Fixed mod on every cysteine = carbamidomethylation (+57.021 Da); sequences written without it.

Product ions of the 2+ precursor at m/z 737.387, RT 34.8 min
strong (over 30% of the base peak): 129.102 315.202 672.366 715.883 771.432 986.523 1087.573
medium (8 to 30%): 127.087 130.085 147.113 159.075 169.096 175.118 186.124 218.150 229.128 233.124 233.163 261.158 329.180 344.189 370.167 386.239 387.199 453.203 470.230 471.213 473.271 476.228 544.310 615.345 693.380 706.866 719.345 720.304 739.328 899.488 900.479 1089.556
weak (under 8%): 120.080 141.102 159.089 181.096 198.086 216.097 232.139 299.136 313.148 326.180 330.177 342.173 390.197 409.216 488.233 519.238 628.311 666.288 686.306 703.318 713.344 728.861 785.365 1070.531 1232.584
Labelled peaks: y1 +K 147.113 | y2 +A 218.150 | y3 +P 315.202 | y4 +A 386.239 | y5 +S 473.271 | y6 +A 544.310 | y7 +A 615.345 | y8 +G 672.366 | y9 +V 771.432 | y10 +Q 899.488 | y11 +S 986.523 | y12 +T 1087.573 | b2 +AS 159.075 | b3 +G 216.097 | b4 +K[+43.0058] 387.199 | y1-H2O 129.102 | y1-NH3 130.085 | b3-H2O 198.086 | b4-NH3 370.167 | b5-H2O 470.230 | b5-NH3 471.213 | b7-NH3 686.306 | b12-H2O 1070.531 | int. AP-CO 141.102 | int. AP 169.096 | int. GK[+43.0058] 229.128 | int. GK[+43.0058]T 330.177
Top candidate: ASGK[+43.0058]TSQVGAASAPAK 70% or [+43.0058]-ASGKTSQVGAASAPAK 30%
Same sequence; the site is what is uncertain.
Source protein: Treacle protein (TCOF1, Q13428)
Neutral mass: 1472.759 Da

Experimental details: The sample under study is from Homo sapiens. Conditions of this sample: strain: LoVo. Proteins were subjected to digestion with trypsin. These are HCD spectra.